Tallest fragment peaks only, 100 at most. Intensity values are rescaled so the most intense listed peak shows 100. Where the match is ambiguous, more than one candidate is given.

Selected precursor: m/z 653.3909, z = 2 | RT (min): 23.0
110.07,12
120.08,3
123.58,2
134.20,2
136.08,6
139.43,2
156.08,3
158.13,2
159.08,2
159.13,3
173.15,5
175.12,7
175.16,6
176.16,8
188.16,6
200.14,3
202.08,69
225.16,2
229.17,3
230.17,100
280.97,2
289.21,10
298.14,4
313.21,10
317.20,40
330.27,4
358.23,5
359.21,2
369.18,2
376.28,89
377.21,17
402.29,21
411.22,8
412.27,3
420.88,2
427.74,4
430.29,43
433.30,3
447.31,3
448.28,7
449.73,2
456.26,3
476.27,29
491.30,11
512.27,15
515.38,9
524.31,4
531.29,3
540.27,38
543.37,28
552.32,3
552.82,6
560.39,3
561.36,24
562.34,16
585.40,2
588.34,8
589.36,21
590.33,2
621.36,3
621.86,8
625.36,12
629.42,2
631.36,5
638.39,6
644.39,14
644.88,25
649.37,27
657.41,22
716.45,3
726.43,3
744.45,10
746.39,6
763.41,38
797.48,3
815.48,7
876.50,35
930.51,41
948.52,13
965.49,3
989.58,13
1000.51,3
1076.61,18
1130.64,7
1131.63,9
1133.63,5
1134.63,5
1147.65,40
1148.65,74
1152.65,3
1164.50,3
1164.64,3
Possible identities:
1. (tmt)-SIINSADK(tmt), 99%
Mods: a TMT 6/10/11-plex tag on the N-terminus and a TMT 6/10/11-plex tag on K8
Molecular formula: C51[13C]8H102N12[15N]2O18
Mass error: -2.5 ppm
Matched intensity: 51%
Cleavages seen: 7 of 7
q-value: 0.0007
Protein: TIGR02757 family protein (EU348_08500, A0A411DU05)
Location: 57-64
Order not fixed by the main ion series: none
Labelled peaks: 159.08 [int. SA], 230.17 [intact tag], 289.21 [a1], 317.20 [b1], 376.28 [y1], 402.29 [a2], 412.27 [b2-H2O], 430.29 [b2], 491.30 [y2], 515.38 [a3], 543.37 [b3], 562.34 [y3], 629.42 [a4], 631.36 [y4-H2O], 644.39 [p-H2O++], 644.88 [p-NH3++], 649.37 [y4], 657.41 [b4], 716.45 [a5], 726.43 [b5-H2O], 744.45 [b5], 746.39 [y5-NH3], 763.41 [y5], 797.48 [b6-H2O], 815.48 [b6], 876.50 [y6], 930.51 [b7], 989.58 [y7]

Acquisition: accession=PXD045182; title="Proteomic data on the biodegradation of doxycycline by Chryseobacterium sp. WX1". The sample analysed here came from Chryseobacterium sp. P567. Sample conditions: strain: WX1; material: cells; time: 24 h; medium: doxycycline degradation medium. Enzyme: trypsin. Instrument: Orbitrap Exploris 480, HCD.